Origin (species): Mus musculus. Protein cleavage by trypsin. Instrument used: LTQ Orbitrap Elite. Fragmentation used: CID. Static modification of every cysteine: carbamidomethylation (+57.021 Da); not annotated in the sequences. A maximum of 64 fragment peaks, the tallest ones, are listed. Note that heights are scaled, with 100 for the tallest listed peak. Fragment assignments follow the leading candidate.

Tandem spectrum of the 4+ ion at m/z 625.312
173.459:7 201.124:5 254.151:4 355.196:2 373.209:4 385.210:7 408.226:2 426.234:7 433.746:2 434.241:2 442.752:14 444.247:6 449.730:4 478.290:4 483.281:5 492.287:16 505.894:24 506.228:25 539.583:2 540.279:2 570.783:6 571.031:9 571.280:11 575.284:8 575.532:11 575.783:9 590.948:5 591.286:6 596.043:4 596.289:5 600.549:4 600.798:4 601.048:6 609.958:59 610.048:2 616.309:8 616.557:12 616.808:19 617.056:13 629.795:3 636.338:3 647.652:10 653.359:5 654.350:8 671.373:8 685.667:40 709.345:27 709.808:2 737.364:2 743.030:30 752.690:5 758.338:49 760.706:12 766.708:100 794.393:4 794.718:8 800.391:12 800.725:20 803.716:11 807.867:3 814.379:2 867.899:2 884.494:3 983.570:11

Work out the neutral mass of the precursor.
2497.219 Da = 4 × (m/z − 1.00728).

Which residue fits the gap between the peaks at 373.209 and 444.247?
Subtraction gives 71.038, which matches the residue mass of alanine (A) (71.037).

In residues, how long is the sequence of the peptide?
The peptide is 23 residues long.

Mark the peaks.
385.210: y6++
449.730: y7++
629.795: y11++
709.808: y12++
758.338: y13++
505.894: y13+++
807.867: y14++
590.948: y15+++
609.958: y16+++
647.652: y17+++
685.667: y18+++
709.345: y19+++
743.030: y20+++
766.708: y21+++
575.284: y21++++
800.391: y22+++
201.124: b2+
373.209: b4+
444.247: b5+
671.373: b7+
884.494: b9+
442.752: b9++
983.570: b10+
492.287: b10++
254.151: b3-H2O+
355.196: b4-H2O+
426.234: b5-H2O+
540.279: b6-H2O+
653.359: b7-H2O+
654.350: b7-NH3+
433.746: b9-H2O++
434.241: b9-NH3++
483.281: b10-H2O++
506.228: y13+++ isotope
575.532: y21++++ isotope
575.783: y21++++ 2nd isotope
591.286: y15+++ isotope
800.725: y22+++ isotope

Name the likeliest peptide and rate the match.
1. VTATANLGRVPCGTSDEYRFAGR [99%]